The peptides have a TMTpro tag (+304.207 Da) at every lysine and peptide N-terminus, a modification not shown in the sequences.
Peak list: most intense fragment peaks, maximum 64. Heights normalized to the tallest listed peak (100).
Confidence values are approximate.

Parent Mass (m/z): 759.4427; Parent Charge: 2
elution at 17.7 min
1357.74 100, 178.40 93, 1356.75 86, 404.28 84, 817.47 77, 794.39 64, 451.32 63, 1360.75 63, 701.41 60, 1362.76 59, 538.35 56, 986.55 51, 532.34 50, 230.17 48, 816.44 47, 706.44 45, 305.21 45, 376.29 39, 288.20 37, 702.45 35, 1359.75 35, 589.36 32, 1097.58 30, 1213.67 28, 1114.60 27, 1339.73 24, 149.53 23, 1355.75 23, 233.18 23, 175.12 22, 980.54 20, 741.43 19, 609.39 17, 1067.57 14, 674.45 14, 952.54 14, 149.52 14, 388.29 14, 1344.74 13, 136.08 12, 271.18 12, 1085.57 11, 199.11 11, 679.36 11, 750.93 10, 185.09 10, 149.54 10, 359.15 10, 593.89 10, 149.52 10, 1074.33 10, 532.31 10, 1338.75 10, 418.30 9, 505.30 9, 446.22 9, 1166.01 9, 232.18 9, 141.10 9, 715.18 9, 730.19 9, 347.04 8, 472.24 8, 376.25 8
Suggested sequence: VQGIDYSK
P(correct): 0.99
Error: -2.5 ppm | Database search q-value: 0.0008 | Protein match: Deoxyhypusine synthase (DYS1, P38791) | Protein's organism: Saccharomyces cerevisiae | Residues the ladder does not order: none
Fragment ions:
1357.74 100 unassigned, 178.40 93 unassigned, 1356.75 86 unassigned, 404.28 84 b1+, 817.47 77 b5+, 794.39 64 unassigned, 451.32 63 y1+, 1360.75 63 unassigned, 701.41 60 y3+, 1362.76 59 unassigned, 538.35 56 y2+, 986.55 51 y6+, 532.34 50 b2+, 230.17 48 unassigned, 816.44 47 y4+, 706.44 45 unassigned, 305.21 45 intact tag, 376.29 39 a1+, 288.20 37 unassigned, 702.45 35 b4+, 1359.75 35 unassigned, 589.36 32 b3+, 1097.58 30 y7-NH3+, 1213.67 28 unassigned, 1114.60 27 y7+, 1339.73 24 unassigned, 149.53 23 unassigned, 1355.75 23 unassigned, 233.18 23 unassigned, 175.12 22 unassigned, 980.54 20 b6+, 741.43 19 unassigned, 609.39 17 unassigned, 1067.57 14 b7+, 674.45 14 a4+, 952.54 14 a6+, 149.52 14 unassigned, 388.29 14 unassigned, 1344.74 13 unassigned, 136.08 12 immonium Y, 271.18 12 unassigned, 1085.57 11 unassigned, 199.11 11 unassigned, 679.36 11 unassigned, 750.93 10 precursor-NH3++, 185.09 10 unassigned, 149.54 10 unassigned, 359.15 10 unassigned, 593.89 10 unassigned, 149.52 10 unassigned, 1074.33 10 unassigned, 532.31 10 unassigned, 1338.75 10 unassigned, 418.30 9 unassigned, 505.30 9 unassigned, 446.22 9 unassigned, 1166.01 9 unassigned, 232.18 9 unassigned, 141.10 9 unassigned, 715.18 9 unassigned, 730.19 9 unassigned, 347.04 8 unassigned, 472.24 8 unassigned, 376.25 8 unassigned

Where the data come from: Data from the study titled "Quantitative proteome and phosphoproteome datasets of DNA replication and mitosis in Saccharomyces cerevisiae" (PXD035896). This one is from Saccharomyces cerevisiae. Cells harvested by centrifugation, rinsed with 20% TCA, digested, TMT-labelled and multiplexed; proteome and phosphopeptide-enriched fractions analysed on Orbitrap Fusion Lumos and Orbitrap Eclipse. Digestion of the proteins employed trypsin. Dissociation method: HCD.